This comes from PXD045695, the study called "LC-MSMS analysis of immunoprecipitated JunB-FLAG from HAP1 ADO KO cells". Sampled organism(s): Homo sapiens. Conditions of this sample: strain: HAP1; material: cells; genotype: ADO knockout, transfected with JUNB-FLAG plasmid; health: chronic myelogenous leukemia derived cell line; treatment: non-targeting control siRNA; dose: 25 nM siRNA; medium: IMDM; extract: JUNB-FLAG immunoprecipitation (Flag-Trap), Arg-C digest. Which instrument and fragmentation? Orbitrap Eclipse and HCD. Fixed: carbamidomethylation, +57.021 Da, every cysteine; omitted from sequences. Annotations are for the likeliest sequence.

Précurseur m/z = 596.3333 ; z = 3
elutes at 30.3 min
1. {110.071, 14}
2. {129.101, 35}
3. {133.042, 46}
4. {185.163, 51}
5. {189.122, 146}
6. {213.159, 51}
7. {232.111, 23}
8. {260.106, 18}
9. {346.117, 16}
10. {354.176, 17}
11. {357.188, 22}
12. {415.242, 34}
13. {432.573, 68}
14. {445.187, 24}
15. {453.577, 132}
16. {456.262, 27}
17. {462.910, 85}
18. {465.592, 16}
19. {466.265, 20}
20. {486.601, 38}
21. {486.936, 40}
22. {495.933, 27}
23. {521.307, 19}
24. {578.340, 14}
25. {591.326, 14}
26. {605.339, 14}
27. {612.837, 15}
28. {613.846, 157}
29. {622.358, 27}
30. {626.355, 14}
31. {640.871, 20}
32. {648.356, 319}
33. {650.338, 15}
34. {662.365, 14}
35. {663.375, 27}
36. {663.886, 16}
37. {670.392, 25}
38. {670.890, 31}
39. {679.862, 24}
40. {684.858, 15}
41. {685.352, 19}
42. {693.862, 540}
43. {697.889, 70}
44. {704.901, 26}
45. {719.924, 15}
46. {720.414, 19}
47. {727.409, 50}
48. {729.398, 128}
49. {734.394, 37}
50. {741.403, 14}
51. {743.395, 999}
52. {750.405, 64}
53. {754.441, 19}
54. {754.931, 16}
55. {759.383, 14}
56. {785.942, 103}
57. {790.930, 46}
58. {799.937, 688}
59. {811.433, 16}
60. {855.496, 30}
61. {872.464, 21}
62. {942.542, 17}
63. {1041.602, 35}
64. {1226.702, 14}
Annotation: 133.042 is imm(C(cam)); 185.163 is int VL-28; 189.122 is y2; 213.159 is int VL; 232.111 is int CV-28; 260.106 is int CV; 346.117 is int GGAC; 357.188 is b3; 521.307 is b9^2+; 613.846 is b12^2+; 684.858 is b13-18^2+; 685.352 is b13-17^2+; 693.862 is b13^2+; 727.409 is b6; 734.394 is b14-18^2+; 743.395 is b14^2+; 790.930 is b15-18^2+; 799.937 is b15^2+; 855.496 is b7; 942.542 is b8; 1041.602 is b9
Sequence: RAEEKIKSVGGACVLVA, 99%
Modifications: only the fixed ones | Formula: C76H135N23O24S | Theoretical neutral mass: 1785.9771 Da | Share of listed intensity explained: 64% | Cleavages seen: 9 of 16 | Taxon: Homo sapiens | Order not shown by the fragments: R1-E3, E4-I6, G10-A12, V16-A17